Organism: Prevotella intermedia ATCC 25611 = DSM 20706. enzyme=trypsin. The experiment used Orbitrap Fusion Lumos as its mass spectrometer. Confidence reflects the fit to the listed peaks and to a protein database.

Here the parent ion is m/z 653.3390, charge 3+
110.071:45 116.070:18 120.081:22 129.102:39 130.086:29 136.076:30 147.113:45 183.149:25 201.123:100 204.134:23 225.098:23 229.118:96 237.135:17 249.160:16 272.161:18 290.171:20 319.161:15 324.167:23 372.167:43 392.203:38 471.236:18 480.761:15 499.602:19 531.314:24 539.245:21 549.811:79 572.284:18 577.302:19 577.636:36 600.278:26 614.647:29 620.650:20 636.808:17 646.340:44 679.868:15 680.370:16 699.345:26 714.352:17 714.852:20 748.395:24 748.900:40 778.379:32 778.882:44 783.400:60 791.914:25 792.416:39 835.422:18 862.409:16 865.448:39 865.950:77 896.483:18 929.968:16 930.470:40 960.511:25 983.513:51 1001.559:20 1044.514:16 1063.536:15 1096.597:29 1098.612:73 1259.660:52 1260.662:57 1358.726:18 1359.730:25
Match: VEFSHVYLSLHDQLE[Methyl]K [probable]
PTMs: methylation on E15 | Calculated mass: 1956.9945 Da | Precursor mass error: +0.3 ppm | Share of listed intensity explained: 76% | Backbone bonds with an ion: 15 of 15 | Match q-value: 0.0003
What each peak is: y1 147.113 | y2 290.171 | y4 531.314 | y5 646.340 | y6 783.400 | y6++ 392.203 | y7 896.483 | y8 983.513 | y9 1096.597 | y10 1259.660 | y11 1358.726 | y11++ 679.868 | y12++ 748.395 | y13++ 791.914 | y14++ 865.448 | y14+++ 577.302 | y15++ 929.968 | b2 229.118 | b5 600.278 | b6 699.345 | b7 862.409 | b12++ 714.352 | b13++ 778.379 | y1-H2O 129.102 | y1-NH3 130.086 | y2-H2O 272.161 | b9-H2O 1044.514 | a2 201.123 | a5 572.284 | SH internal 225.098 | HV internal 237.135 | SHV internal 324.167 | FSH internal 372.167 | FSHV internal 471.236 | H immonium 110.071 | F immonium 120.081 | Y immonium 136.076 | y14+++ 13C 577.636 | y11++ 13C 680.370 | b12++ 13C 714.852 | y12++ 13C 748.900 | b13++ 13C 778.882 | y13++ 13C 792.416 | y14++ 13C 865.950 | y10 13C 1260.662 | y11 13C 1359.730